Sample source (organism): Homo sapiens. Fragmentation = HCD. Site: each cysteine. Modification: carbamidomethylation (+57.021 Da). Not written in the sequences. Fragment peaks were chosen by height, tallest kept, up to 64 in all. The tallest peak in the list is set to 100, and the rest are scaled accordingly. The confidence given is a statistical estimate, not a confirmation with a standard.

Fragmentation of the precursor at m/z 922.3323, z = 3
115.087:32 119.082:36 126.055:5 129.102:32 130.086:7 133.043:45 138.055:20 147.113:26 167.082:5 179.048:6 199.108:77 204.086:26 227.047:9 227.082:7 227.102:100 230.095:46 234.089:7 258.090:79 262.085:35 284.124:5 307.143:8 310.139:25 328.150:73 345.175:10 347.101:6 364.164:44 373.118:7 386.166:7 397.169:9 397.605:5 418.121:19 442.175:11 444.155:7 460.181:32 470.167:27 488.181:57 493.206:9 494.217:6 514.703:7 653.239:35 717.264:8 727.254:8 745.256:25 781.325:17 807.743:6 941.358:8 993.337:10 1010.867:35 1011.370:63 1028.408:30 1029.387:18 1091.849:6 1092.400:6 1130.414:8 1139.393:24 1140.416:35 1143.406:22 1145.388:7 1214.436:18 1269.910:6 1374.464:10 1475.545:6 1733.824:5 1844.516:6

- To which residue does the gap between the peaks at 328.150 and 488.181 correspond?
  Gap: 160.031 | Match: cysteine (C) with carbamidomethylation | Residue mass: 160.031

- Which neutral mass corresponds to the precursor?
  Taking the proton mass 1.00728 off the m/z and then multiplying by 3 gives 2763.975 Da.

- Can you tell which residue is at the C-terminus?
  Lysine (K)

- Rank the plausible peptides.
  1) PETCPCPSGGSCTCADSCKCEGCK (0.99)

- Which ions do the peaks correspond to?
  y_1-H2O at 129.10; y_1-NH3 at 130.09; immonium C(cam) at 133.04; y_1 at 147.11; a_2 at 199.11; b_2 at 227.10; int CP-CO at 230.10; int TC-CO at 234.09; int CP at 258.09; int TC at 262.09; y_2 at 307.14; b_3-H2O at 310.14; b_3 at 328.15; int CAD at 347.10; y_3 at 364.16; int PSGGS at 386.17; int CPC at 418.12; int PCPS at 442.18; b_4-H2O at 470.17; b_4 at 488.18; y_4 at 493.21; y_8^2 at 514.70; y_5 at 653.24; a_6 at 717.26; b_6-H2O at 727.25; b_6 at 745.26; y_6 at 781.33; y_7 at 941.36; y_18^2 at 1010.87; y_8-NH3 at 1011.37; y_8 at 1028.41; b_11 at 1130.41; y_20^2 at 1139.39; y_9 at 1143.41; y_10 at 1214.44; y_11 at 1374.46; y_12 at 1475.55

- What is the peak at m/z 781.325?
  That peak, m/z 781.325, is y_6: the last 6 residues (KCEGCK), charge 1+.